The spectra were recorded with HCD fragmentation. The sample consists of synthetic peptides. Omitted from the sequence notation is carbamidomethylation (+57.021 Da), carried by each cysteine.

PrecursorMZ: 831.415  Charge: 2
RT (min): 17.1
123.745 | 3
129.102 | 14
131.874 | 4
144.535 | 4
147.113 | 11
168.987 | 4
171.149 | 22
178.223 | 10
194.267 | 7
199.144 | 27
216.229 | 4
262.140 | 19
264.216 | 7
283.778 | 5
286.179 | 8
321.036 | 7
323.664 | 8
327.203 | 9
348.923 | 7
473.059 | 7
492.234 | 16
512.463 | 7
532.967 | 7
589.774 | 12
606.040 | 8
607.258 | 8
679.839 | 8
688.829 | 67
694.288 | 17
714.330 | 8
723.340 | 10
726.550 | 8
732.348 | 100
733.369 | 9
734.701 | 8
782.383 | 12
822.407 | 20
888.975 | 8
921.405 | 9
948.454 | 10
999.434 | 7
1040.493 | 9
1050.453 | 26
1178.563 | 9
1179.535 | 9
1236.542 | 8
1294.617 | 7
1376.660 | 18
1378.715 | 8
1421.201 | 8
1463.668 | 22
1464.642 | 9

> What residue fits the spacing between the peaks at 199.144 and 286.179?
Between the peaks lies a gap of 87.035, matching serine (S), for which the residue mass is 87.032.

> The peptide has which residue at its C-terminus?
Lysine [K].

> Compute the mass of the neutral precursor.
It comes to 1660.815 Da, via (m/z − 1.00728) × 2.

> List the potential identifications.
VVSPTKEQVSDTEDK - 99%

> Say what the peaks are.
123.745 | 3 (?)
129.102 | 14 (y1-H2O)
131.874 | 4 (?)
144.535 | 4 (?)
147.113 | 11 (y1)
168.987 | 4 (?)
171.149 | 22 (a2)
178.223 | 10 (?)
194.267 | 7 (?)
199.144 | 27 (b2)
216.229 | 4 (?)
262.140 | 19 (y2)
264.216 | 7 (?)
283.778 | 5 (?)
286.179 | 8 (b3)
321.036 | 7 (?)
323.664 | 8 (?)
327.203 | 9 (PTK internal)
348.923 | 7 (?)
473.059 | 7 (?)
492.234 | 16 (y4)
512.463 | 7 (?)
532.967 | 7 (?)
589.774 | 12 (y10²⁺)
606.040 | 8 (?)
607.258 | 8 (y5)
679.839 | 8 (?)
688.829 | 67 (y12²⁺)
694.288 | 17 (y6)
714.330 | 8 (?)
723.340 | 10 (y13-H2O²⁺)
726.550 | 8 (?)
732.348 | 100 (y13²⁺)
733.369 | 9 (?)
734.701 | 8 (?)
782.383 | 12 (?)
822.407 | 20 (precursor-H2O²⁺)
888.975 | 8 (?)
921.405 | 9 (y8)
948.454 | 10 (?)
999.434 | 7 (?)
1040.493 | 9 (?)
1050.453 | 26 (y9)
1178.563 | 9 (y10)
1179.535 | 9 (?)
1236.542 | 8 (?)
1294.617 | 7 (?)
1376.660 | 18 (y12)
1378.715 | 8 (?)
1421.201 | 8 (?)
1463.668 | 22 (y13)
1464.642 | 9 (?)